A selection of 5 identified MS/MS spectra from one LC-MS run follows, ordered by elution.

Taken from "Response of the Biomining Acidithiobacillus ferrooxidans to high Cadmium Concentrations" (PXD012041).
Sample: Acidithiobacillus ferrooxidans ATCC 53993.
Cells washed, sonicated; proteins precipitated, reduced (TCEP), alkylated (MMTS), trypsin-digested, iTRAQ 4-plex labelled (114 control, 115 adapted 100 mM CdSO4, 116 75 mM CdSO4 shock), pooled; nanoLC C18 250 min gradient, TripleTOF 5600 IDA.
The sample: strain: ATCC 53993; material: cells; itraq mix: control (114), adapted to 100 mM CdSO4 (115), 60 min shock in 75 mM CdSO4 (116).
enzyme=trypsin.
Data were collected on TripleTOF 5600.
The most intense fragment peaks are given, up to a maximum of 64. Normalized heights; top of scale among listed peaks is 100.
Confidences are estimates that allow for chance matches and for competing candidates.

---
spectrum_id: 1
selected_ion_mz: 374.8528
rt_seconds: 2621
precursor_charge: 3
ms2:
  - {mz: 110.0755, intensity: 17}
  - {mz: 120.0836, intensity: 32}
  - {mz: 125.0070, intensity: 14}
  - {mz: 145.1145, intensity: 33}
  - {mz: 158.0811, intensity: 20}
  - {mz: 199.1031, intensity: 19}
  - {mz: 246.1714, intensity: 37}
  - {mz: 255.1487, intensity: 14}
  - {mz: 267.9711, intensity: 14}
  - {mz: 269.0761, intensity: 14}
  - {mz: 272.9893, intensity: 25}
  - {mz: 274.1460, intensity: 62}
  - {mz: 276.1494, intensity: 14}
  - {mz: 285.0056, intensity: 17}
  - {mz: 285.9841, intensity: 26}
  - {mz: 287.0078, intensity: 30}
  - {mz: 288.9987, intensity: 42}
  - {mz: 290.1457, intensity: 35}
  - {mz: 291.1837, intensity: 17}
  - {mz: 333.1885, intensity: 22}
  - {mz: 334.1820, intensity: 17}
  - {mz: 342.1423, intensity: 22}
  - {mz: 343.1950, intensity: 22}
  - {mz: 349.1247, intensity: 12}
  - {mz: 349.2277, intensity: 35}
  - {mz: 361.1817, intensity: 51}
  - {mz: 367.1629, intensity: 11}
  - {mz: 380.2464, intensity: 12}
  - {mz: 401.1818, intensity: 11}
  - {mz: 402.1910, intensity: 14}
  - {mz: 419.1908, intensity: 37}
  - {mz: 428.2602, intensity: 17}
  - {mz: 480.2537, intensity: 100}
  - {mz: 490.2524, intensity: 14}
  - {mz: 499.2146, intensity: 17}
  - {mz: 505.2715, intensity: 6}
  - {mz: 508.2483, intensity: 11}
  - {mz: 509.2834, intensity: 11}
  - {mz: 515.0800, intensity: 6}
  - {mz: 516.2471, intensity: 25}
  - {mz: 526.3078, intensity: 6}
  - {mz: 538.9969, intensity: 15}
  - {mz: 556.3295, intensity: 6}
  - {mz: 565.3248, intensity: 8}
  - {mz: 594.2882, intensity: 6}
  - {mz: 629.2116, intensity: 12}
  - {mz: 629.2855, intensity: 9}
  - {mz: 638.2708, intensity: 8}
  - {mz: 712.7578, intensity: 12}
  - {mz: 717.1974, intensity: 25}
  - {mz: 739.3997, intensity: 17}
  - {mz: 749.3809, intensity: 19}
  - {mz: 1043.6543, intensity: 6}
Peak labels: {"y2 +DR": 290.1457, "y3 +E": 419.1908, "y4 +P": 516.2471, "b2 +(+144.10)-ES": 361.1817, "b3 +F": 508.2483, "y3-H2O": 401.1818, "y4-NH3": 499.2146, "a2": 333.1885, "a3": 480.2537, "imm(F)": 120.0836}
Peptide matches:
1) (+144.10)-ESFVPEDR, near certain
Molecular formula: C46[13C]3H75N12[15N]O17
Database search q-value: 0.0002
Stretches of unproven order: E1-S2, D7-R8

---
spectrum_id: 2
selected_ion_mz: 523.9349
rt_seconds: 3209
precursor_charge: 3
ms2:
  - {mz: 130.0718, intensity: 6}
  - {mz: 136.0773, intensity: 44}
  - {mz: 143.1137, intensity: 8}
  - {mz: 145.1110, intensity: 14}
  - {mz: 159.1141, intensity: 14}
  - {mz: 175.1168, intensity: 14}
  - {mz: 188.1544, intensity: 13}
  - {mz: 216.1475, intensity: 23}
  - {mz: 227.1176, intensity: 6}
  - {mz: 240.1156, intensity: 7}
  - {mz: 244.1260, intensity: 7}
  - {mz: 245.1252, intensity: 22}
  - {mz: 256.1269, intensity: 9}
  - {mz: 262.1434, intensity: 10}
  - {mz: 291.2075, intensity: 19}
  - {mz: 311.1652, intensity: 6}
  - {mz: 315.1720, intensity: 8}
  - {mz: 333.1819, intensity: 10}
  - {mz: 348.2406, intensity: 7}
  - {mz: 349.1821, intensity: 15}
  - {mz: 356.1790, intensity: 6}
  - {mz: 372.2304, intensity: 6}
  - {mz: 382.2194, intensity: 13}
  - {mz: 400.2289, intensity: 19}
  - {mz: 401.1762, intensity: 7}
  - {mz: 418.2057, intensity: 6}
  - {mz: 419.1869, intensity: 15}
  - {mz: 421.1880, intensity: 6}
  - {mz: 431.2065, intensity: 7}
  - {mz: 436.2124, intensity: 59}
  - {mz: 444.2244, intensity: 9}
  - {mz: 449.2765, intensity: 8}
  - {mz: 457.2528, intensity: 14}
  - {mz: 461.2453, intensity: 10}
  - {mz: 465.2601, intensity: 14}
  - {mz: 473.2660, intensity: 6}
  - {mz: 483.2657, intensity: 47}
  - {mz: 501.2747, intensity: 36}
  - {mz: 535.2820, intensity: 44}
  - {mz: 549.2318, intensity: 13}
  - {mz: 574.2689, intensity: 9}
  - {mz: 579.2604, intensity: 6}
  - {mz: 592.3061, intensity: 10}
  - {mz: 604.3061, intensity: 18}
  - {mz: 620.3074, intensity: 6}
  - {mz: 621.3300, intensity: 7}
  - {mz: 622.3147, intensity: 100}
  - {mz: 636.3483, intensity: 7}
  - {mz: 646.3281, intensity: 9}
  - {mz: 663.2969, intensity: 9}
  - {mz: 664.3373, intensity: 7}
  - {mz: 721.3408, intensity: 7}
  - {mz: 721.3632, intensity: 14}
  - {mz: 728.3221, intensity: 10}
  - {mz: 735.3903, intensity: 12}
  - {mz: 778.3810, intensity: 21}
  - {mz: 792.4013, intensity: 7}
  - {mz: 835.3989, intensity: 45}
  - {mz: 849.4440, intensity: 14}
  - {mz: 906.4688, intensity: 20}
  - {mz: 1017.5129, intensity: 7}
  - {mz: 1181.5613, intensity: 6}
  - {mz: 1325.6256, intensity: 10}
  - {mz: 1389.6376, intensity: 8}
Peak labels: {"y1 +R": 175.1168, "y3 +SS": 349.1821, "y4 +S": 436.2124, "y5 +V": 535.2820, "y6 +S": 622.3147, "y7 +L": 735.3903, "y8 +G": 792.4013, "y9 +G": 849.4440, "y10 +G": 906.4688, "b1 +(+144.10)-A": 216.1475, "b3 +PS": 400.2289, "b4 +T": 501.2747, "b5 +Y": 664.3373, "b6 +G": 721.3632, "b7 +G": 778.3810, "b8 +G": 835.3989, "y2-NH3": 245.1252, "y4-H2O": 418.2057, "y4-NH3": 419.1869, "y6-H2O": 604.3061, "y13-H2O++": 620.3074, "b3-H2O": 382.2194, "b4-H2O": 483.2657, "b5-H2O": 646.3281, "b10-H2O": 1017.5129, "a1": 188.1544, "a3": 372.2304, "a5": 636.3483, "imm(Y)": 136.0773}
Peptide matches:
1) (+144.10)-APSTYGGGLSVSSSR, near certain
Molecular formula: C63[13C]3H108N19[15N]O24
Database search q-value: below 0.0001
Stretches of unproven order: P2-S3

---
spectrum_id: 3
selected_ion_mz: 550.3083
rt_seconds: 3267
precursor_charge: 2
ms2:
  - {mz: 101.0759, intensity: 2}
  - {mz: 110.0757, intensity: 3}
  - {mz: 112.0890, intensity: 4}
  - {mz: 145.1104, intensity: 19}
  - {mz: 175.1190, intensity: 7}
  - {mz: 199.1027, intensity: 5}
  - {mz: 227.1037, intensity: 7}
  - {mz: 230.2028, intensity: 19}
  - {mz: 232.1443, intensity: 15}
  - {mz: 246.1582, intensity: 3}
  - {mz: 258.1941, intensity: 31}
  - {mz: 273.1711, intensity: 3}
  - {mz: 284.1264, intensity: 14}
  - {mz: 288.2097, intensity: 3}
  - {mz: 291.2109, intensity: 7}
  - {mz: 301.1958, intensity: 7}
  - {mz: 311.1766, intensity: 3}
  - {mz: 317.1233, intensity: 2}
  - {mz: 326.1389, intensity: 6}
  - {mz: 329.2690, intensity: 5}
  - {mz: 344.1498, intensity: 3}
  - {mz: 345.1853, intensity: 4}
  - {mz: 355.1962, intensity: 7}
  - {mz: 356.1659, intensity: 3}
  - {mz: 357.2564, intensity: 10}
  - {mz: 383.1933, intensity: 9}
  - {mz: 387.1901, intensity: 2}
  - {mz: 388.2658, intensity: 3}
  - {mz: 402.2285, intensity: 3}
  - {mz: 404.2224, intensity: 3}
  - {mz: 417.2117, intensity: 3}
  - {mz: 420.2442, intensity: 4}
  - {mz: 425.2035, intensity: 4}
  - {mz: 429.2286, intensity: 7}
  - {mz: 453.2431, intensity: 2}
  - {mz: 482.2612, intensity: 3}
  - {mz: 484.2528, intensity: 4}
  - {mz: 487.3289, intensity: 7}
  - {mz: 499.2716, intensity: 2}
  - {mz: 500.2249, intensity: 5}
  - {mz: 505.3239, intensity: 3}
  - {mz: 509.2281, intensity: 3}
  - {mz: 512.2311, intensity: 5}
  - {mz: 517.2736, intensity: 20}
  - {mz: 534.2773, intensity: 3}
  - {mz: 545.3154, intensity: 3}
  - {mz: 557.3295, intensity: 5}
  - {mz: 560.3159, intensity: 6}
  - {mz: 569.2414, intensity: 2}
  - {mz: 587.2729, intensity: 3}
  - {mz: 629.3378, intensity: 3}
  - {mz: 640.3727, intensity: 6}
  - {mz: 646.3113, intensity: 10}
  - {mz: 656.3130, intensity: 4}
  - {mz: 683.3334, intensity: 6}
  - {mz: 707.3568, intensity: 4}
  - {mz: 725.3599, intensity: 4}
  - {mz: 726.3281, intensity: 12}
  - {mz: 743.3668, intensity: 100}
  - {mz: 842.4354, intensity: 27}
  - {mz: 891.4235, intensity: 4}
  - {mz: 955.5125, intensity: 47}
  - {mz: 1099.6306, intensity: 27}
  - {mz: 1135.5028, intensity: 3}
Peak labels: {"y1 +R": 175.1190, "y2 +G": 232.1443, "y5 +GVE": 517.2736, "y6 +E": 646.3113, "y7 +P": 743.3668, "y8 +V": 842.4354, "b1 +(+144.10)-L": 258.1941, "b2 +V": 357.2564, "b5 +PEG": 640.3727, "y3-NH3": 344.1498, "y5-H2O": 499.2716, "y7-H2O": 725.3599, "y7-NH3": 726.3281, "a1": 230.2028, "a2": 329.2690, "internal PE": 227.1037, "internal VPEG": 383.1933, "internal PEGVE": 512.2311, "tag ion": 145.1104}
Peptide matches:
1) (+144.10)-LVPEGVEGR, near certain
Molecular formula: C45[13C]3H82N13[15N]O15
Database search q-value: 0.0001
Stretches of unproven order: V6-E7

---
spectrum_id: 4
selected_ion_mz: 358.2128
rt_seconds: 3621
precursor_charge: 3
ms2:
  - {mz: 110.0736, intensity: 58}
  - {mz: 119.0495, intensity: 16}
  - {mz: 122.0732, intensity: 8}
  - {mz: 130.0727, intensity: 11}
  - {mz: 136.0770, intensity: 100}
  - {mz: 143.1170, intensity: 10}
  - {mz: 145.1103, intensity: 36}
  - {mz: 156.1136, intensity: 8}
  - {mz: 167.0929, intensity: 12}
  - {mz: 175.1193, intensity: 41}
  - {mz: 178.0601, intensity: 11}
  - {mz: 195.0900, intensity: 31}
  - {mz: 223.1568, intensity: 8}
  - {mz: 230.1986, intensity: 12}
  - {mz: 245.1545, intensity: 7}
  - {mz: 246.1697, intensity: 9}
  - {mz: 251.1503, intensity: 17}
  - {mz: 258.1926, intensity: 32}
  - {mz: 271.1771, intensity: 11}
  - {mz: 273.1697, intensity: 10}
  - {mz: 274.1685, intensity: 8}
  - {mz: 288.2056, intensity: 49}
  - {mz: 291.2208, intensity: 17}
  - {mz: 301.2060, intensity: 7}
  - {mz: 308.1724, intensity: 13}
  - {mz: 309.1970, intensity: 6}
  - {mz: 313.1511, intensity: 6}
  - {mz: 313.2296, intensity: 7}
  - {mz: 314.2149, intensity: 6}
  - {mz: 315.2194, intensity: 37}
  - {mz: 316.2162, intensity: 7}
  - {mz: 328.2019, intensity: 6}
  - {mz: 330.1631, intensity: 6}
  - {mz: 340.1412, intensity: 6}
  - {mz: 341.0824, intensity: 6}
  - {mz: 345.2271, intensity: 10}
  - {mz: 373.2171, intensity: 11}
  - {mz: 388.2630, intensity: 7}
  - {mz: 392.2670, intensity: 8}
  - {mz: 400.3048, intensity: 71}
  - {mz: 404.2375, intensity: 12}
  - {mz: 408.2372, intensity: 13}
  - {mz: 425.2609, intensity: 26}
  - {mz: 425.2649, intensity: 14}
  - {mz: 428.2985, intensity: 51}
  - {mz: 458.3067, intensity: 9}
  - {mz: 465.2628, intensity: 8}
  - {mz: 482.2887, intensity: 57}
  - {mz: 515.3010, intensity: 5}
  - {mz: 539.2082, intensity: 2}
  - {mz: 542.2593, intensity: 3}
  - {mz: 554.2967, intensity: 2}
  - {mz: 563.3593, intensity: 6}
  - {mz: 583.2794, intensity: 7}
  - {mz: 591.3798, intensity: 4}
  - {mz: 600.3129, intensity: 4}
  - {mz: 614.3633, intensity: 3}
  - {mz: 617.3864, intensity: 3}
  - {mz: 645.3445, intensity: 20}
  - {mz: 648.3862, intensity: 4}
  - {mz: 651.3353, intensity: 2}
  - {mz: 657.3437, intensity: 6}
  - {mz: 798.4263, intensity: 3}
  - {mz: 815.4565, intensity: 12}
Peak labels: {"y1 +R": 175.1193, "y2 +L": 288.2056, "y3 +H": 425.2609, "y4 +G": 482.2887, "y5 +Y": 645.3445, "y7 +GL": 815.4565, "y7++": 408.2372, "b1 +(+144.10)-I": 258.1926, "b2 +G": 315.2194, "b3 +L": 428.2985, "b5 +YG": 648.3862, "y2-NH3": 271.1771, "y4-NH3": 465.2628, "y7-NH3": 798.4263, "a1": 230.1986, "a3": 400.3048, "internal GH-CO": 167.0929, "internal GH": 195.0900, "internal HL-CO": 223.1568, "internal HL": 251.1503, "internal GHL": 308.1724, "imm(H)": 110.0736, "imm(Y)": 136.0770, "tag ion": 145.1103}
Peptide matches:
1) (+144.10)-IGLYGHLR, near certain
Molecular formula: C47[13C]3H81N14[15N]O11
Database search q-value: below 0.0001
Stretches of unproven order: none

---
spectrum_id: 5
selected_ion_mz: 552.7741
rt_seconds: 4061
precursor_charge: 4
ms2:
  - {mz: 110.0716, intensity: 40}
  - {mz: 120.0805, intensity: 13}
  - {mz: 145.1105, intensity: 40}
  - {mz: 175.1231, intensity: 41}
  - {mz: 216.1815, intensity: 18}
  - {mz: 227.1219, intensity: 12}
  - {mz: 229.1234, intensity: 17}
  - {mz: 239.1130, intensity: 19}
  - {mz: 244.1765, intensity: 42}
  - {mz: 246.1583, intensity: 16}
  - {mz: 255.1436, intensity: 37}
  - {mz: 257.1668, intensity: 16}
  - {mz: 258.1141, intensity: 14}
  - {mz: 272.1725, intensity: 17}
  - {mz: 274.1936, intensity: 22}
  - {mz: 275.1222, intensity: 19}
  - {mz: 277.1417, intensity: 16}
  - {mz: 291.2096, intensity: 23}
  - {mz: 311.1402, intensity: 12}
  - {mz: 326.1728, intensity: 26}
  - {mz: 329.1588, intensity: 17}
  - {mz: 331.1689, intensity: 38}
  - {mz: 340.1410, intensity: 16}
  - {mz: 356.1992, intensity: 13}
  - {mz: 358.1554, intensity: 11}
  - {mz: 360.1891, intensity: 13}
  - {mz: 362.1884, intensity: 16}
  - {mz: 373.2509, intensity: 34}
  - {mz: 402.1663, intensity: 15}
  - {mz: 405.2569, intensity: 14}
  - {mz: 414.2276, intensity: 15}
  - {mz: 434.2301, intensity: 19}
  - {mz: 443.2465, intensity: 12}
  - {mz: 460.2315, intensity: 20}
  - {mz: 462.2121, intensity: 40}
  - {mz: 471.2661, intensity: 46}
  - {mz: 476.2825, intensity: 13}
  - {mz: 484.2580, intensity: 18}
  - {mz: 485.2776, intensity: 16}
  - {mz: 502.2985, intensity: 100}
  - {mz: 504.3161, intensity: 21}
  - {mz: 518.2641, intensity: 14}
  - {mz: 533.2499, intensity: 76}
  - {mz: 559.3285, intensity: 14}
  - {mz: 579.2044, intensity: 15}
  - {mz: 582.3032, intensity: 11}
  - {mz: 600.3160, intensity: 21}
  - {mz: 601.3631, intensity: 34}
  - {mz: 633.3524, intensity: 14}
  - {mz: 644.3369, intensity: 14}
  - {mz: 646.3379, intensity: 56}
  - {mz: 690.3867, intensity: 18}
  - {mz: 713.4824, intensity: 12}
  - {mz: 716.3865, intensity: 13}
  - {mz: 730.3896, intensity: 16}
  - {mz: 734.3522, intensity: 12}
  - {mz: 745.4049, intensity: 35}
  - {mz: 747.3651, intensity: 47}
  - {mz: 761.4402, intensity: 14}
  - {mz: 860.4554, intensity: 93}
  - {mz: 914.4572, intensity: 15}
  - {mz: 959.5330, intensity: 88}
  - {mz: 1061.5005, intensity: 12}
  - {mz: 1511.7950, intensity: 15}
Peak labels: {"y3 +VVR": 373.2509, "y4 +E": 502.2985, "y5 +V": 601.3631, "b2 +(+144.10)-GE": 331.1689, "b3 +M": 462.2121, "b4 +A": 533.2499, "b5 +I": 646.3379, "b6 +V": 745.4049, "y4-NH3": 485.2776, "imm(H)": 110.0716, "tag ion": 145.1105}
Peptide matches:
1) (+144.10)-GEMAIVHHTADGDEVEVVR, very likely
Molecular formula: C90[13C]3H150N27[15N]O32S
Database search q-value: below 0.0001
Stretches of unproven order: G1-E2, H7-E14, V17-R19